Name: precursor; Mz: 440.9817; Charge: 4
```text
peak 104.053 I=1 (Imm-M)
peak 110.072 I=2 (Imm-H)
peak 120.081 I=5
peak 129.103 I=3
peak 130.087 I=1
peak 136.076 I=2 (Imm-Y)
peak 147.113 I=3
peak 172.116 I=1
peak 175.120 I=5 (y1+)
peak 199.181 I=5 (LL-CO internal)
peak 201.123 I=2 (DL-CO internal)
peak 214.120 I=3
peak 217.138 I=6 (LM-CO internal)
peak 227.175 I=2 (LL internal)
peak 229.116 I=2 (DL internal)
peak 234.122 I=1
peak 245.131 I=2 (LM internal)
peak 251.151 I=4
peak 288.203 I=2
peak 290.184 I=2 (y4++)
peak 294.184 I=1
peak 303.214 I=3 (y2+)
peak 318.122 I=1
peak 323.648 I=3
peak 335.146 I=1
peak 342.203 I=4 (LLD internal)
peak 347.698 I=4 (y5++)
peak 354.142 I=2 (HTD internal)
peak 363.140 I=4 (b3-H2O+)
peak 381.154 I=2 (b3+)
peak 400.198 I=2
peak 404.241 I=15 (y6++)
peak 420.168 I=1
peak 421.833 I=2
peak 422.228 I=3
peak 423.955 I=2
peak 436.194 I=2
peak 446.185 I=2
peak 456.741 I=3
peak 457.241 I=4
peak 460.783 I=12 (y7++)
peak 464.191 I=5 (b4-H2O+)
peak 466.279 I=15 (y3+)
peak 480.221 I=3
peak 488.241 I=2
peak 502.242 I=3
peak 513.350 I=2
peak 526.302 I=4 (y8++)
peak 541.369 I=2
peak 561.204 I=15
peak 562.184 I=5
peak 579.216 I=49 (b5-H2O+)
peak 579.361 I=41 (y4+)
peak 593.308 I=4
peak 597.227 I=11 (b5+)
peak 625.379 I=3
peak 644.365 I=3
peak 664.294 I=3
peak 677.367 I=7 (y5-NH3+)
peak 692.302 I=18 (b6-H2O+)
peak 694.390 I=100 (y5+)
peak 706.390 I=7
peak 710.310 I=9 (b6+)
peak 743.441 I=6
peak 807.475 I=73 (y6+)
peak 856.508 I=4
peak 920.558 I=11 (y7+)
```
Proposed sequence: ENHTDLMLLDLYKR
Match confidence: 99%
Other contenders: -
Modified residues: none | Chemical formula: C77H125N21O24S | Precursor error: +2.8 ppm | Share of listed intensity explained: 79% | Backbone bonds with an ion: 10 of 13 | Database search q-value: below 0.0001 | Neutral mass: 1759.898 Da | Order taken from the database: E1-H3, T4-D5

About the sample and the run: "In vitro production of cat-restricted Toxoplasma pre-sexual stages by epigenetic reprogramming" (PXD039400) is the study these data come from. The study's record names Homo sapiens and Toxoplasma gondii RH. Sample conditions: strain: RH AP2XII-1 mAID / AP2XI-2 mAID; material: infected human foreskin fibroblast cells; genotype: AP2XII-1 and AP2XI-2 conditional double knockdown (auxin-inducible degron); treatment: indole-3-acetic acid (AP2 depletion); time: 48 h; medium: DMEM with 10% fetal bovine serum. Peptides were generated by digestion with trypsin. The instrument used was Q Exactive HF.